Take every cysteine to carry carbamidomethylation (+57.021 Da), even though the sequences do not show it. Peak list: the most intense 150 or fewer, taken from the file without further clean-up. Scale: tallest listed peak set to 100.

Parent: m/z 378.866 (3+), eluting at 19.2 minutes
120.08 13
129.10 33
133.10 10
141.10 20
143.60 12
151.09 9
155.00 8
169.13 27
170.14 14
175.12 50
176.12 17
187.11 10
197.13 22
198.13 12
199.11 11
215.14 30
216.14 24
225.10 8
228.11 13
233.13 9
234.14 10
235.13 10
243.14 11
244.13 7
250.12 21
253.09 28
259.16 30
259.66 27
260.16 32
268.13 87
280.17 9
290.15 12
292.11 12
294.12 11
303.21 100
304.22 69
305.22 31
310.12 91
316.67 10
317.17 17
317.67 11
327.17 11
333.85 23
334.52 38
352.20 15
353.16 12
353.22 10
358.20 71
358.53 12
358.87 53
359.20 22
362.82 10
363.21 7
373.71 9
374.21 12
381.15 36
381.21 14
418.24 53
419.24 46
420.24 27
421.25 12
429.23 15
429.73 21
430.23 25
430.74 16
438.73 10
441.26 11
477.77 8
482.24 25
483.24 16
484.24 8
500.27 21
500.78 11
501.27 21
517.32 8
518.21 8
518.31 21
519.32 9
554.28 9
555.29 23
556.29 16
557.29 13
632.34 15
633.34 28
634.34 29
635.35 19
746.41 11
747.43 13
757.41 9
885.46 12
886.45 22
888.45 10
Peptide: M[Oxidation]LELDVDKR - 0.95
Chemical formula: C47H83N13O17S; Explained intensity: 17%; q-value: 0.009; Protein match: Mitogen-activated protein kinase 13 (MAPK13, O15264); Species: Homo sapiens; Neutral mass: 1133.576 Da; Order taken from the database: M1-L4
Fragment assignments: 143.60 [y2-17^2], 175.12 [y1], 176.12 [y1+i], 197.13 [b2-64], 233.13 [a2], 259.16 [y4^2], 303.21 [y2], 316.67 [y5^2], 418.24 [y3], 517.32 [y4], 554.28 [b5-64], 632.34 [y5]

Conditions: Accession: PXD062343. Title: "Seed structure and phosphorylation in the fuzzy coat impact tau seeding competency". organism=Homo sapiens. Sample conditions: treatment: SAPK4 (MAPK13) kinase. The digest was prepared with trypsin. Instrument used: Orbitrap Exploris 480. Fragmentation used: HCD.